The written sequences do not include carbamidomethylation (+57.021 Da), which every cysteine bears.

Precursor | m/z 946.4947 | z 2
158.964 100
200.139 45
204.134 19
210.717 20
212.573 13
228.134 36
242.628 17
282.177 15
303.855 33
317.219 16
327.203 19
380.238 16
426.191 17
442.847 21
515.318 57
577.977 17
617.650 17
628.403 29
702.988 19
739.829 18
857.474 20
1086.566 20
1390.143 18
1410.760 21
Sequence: NLVGYM(ox)IVENDLPTLGK - good
Monoisotopic mass: 1890.9761 Da | Error: -0.7 ppm | Intensity explained: 39% | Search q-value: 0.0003 | Observed mass: 1890.975 Da
Ion assignments: 200.14 -> a2, 204.13 -> y2, 228.13 -> b2, 317.22 -> y3, 327.20 -> b3, 515.32 -> y5, 628.40 -> y6, 857.47 -> y8

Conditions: The sample material stems from Nitrososphaera viennensis EN76. Sample conditions: strain: EN76; material: membrane fraction; medium: freshwater medium with ammonium chloride and pyruvate; setting: continuous bioreactor culture; extract: n-dodecyl-beta-D-maltoside solubilised membrane proteins, gel bands. Protease: trypsin. Mass spectrometer used: Q Exactive HF. The peak lists were processed by MaxQuant, which moves fragments of known charge to their 1+ m/z.